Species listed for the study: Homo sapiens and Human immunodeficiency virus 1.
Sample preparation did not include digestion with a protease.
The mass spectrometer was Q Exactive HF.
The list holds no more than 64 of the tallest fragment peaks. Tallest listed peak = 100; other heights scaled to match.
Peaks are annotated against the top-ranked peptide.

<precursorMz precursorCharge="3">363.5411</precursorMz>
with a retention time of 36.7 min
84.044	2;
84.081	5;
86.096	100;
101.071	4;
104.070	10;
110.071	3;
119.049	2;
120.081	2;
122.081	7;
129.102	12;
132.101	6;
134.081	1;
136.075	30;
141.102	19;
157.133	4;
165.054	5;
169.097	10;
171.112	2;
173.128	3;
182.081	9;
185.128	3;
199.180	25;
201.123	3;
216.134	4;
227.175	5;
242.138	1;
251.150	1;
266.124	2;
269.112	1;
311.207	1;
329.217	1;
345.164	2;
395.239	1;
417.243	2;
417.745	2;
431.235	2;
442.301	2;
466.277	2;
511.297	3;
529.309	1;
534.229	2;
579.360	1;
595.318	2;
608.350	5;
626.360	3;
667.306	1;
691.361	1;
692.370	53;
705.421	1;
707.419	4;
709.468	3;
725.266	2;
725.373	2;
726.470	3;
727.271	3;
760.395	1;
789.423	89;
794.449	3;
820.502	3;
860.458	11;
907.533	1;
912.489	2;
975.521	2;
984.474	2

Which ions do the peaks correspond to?
182.081 = y1, 269.112 = y2, 534.229 = y4, 760.395 = y6, 975.521 = y8, 201.123 = b2, 329.217 = b3, 442.301 = b4, 820.502 = b7, 907.533 = b8, 311.207 = b3-H2O, 173.128 = a2, 84.044 = Imm-Q-NH3, 84.081 = Imm-K-NH3, 86.096 = Imm-L/I, 101.071 = Imm-Q, 110.071 = Imm-H, 136.075 = Imm-Y

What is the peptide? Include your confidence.
LSKLIHQSY
Probability correct: 0.99